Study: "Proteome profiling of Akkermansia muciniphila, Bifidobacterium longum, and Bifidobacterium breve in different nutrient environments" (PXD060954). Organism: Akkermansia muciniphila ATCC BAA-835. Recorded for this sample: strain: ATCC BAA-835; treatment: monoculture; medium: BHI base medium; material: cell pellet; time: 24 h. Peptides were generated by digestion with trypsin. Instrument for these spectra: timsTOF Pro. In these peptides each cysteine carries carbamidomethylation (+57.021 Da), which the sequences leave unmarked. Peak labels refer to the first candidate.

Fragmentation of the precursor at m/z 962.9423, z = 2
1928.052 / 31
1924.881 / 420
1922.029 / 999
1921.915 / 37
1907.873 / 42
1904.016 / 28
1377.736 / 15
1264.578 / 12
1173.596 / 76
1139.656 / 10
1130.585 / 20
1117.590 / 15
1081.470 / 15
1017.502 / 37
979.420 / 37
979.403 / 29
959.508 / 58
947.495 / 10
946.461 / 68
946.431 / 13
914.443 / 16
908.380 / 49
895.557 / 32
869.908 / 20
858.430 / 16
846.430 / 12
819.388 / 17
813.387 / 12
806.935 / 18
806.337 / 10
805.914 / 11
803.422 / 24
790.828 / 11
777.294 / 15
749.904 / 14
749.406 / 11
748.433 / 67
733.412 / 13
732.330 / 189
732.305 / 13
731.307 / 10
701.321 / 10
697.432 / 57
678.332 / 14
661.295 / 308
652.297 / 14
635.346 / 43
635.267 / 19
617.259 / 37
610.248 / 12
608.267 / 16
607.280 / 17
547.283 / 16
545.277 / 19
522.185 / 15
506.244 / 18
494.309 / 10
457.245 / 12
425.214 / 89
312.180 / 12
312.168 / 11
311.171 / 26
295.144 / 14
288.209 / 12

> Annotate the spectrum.
661.295 -> y5+, 732.330 -> y6+ +A, 946.461 -> y8+ +TL, 1017.502 -> y9+ +A, 1130.585 -> y10+ +L, 819.388 -> y14++, 869.908 -> y15++ +T, 522.185 -> b5+, 635.267 -> b6+ +L, 908.380 -> b8+ +CL, 979.420 -> b9+ +A, 1264.578 -> b12+ +TLA, 617.259 -> b6-H2O+, 777.294 -> b7-H2O+, 1924.881 -> parent+

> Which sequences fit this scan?
* GETM[Oxidation]SLCLATLAPMEER, 99%

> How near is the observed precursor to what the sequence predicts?
Calculated m/z 962.9443 implies an error of -2.1 ppm.

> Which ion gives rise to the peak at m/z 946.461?
The ion observed at m/z 946.461 is y8+. It represents the last 8 residues (TLAPMEER), charge 1+.

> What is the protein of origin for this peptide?
Polyribonucleotide nucleotidyltransferase (pnp, B2UNA9), residues 346 to 362.